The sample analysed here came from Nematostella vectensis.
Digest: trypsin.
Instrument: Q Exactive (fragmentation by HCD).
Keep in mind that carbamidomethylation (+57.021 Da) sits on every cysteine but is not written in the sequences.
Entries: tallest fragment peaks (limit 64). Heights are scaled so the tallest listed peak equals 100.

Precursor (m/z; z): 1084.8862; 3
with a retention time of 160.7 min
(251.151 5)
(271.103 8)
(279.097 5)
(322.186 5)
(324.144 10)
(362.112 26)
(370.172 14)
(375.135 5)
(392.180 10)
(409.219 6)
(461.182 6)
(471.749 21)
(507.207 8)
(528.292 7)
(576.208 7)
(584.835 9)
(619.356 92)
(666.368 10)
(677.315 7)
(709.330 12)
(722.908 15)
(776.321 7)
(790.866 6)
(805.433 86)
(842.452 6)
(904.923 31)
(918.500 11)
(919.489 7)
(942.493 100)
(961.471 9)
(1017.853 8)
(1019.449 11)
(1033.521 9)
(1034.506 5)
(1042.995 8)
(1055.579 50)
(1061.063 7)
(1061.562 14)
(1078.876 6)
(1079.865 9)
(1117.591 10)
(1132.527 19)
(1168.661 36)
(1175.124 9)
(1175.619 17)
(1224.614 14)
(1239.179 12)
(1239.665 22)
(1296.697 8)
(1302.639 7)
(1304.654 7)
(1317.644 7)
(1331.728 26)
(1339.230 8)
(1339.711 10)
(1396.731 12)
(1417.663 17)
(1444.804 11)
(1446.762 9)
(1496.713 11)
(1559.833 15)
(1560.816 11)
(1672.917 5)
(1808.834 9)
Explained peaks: 322.19: y2; 409.22: y3; 619.36: y5; 805.43: y6; 942.49: y7; 471.75: y7^2; 1055.58: y8; 528.29: y8^2; 1168.66: y9; 584.84: y9^2; 1331.73: y10; 666.37: y10^2; 1444.80: y11; 722.91: y11^2; 1559.83: y12; 1672.92: y13; 918.50: y14^2; 1061.06: y17^2; 1117.59: y18^2; 1175.12: y19^2; 1239.18: y20^2; 1339.23: y22^2; 1396.73: y23^2; 1017.85: y25^3; 362.11: b3; 461.18: b4; 576.21: b5; 776.32: b7; 1019.45: b9; 1132.53: b10; 1302.64: b12; 1417.66: b13; 709.33: b13^2; 790.87: b14^2; 1808.83: b16; 904.92: b16^2; 961.47: b17^2; 1043.00: b18^2; 1224.61: b21^2; 1317.64: b22^2; 1078.88: parent-H2O^3; 251.15: internal-IH; 279.10: internal-DY; 324.14: internal-HW; 375.14: internal-CVD; 392.18: internal-LDY; 507.21: internal-DYLD; 1061.56: y17^2+i; 1175.62: y19^2+i
Hits:
- SNCVDSLKDLGLDYLDLYLIHWPLSFR: 99%
Chemical formula: C150H226N36O43S | Theoretical neutral mass: 3251.6325 Da | Mass error: +1.3 ppm | Matched intensity: 86% | Bond coverage: 21 of 26 | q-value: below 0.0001 | Neutral mass: 3251.637 Da | Stretches of unproven order: S1-N2, S6-L7, G11-L12, P23-L24, F26-R27